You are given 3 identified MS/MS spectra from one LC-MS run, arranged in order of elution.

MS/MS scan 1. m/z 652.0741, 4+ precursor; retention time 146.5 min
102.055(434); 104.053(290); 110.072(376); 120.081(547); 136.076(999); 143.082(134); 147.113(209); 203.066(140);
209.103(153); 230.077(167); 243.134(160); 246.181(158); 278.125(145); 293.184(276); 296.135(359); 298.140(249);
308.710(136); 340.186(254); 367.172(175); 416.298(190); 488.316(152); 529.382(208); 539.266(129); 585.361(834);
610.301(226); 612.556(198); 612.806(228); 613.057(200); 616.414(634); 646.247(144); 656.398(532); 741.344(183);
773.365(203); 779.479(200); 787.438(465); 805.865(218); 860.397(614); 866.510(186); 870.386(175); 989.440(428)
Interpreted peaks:
ion	m/z
y1 +K	147.113
y3 +LR	416.298
y4 +L	529.382
y5 +S	616.414
y5++	308.710
y6 +Y	779.479
y7 +S	866.510
y20++++	612.556
b3 +SAH	296.135
b4 +A	367.172
b11++	610.301
b13++ +FD	741.344
b14++ +E	805.865
b15++ +E	870.386
b3-H2O	278.125
int(AH)	209.103
immonium E	102.055
immonium H	110.072
immonium F	120.081
immonium Y	136.076
y20++++ M+1	612.806
y20++++ M+2	613.057
Assignment: SAHAGTYEVRFFDEESYSLLRK
How sure: confident, 99%
Elemental formula: C117H173N31O37
Mass error: +2.5 ppm
Bond coverage: 12 of 21
Neutral mass: 2604.267 Da

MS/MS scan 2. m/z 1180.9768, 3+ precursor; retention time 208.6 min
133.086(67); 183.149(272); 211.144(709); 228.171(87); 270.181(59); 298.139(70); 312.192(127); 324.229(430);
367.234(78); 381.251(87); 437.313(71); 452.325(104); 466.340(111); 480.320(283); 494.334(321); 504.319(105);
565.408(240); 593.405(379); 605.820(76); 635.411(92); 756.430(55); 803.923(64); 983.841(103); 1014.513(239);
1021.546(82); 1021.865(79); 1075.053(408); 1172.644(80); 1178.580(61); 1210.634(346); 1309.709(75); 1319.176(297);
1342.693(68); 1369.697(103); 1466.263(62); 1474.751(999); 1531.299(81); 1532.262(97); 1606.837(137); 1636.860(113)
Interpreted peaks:
ion	m/z
y8	1014.513
y10 +PV	1210.634
y10++	605.820
y11 +V	1309.709
y14 +PAE	1606.837
y14++	803.923
y21++	1178.580
y24++ +PAI	1319.176
y25++ +T	1369.697
y27++ +PL	1474.751
y28++ +L	1531.299
b3 +LGV	270.181
b4 +P	367.234
b5 +L	480.320
b6 +L	593.405
y27-NH3++	1466.263
a5	452.325
a6	565.408
int(PL-CO)	183.149
int(PL)	211.144
int(EPA)	298.139
int(PLT)	312.192
int(PLL)	324.229
int(LLPL)	437.313
int(PLLPLT)	635.411
Assignment: LGVPLLPLTPAIYTGAVEEPAEVPVPEQGWRNK
How sure: fairly confident, 90%
Elemental formula: C164H258N40O47
Mass error: +1.6 ppm
Bond coverage: 11 of 32
Neutral mass: 3539.909 Da

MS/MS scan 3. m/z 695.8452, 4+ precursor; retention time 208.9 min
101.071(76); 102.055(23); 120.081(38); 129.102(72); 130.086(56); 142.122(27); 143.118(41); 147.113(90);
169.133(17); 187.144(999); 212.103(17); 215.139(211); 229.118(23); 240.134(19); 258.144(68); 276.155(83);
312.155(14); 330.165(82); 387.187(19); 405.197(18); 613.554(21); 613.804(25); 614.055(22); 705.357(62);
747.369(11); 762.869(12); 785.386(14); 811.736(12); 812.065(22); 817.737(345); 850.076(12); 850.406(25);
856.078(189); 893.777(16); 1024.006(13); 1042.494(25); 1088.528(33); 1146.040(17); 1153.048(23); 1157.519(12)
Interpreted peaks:
ion	m/z
y1 +K	147.113
y2 +E	276.155
y3 +E	405.197
y11++	705.357
y12++ +D	762.869
y18+++	747.369
y19+++ +N	785.386
y20+++ +P	817.737
y20++++	613.554
y21+++ +D	856.078
y22+++ +L	893.777
b2 +TL	215.139
b3 +D	330.165
y1-H2O	129.102
y1-NH3	130.086
y2-H2O	258.144
y3-H2O	387.187
b3-H2O	312.155
a2	187.144
int(PN)	212.103
int(LD)	229.118
immonium Q	101.071
immonium E	102.055
immonium F	120.081
y20++++ M+1	613.804
y20++++ M+2	614.055
Assignment: TLDPNSPRDFIDSFLIRMQEEEK
How sure: fairly confident, 90%
Elemental formula: C121H190N32O41S
Mass error: +1.1 ppm
Bond coverage: 10 of 22
Neutral mass: 2779.352 Da

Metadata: Species sampled: Homo sapiens. Sample details: method: Q Exactive, LC-MS/MS. Protein digestion was performed with trypsin. Tandem mass spectra were obtained by HCD.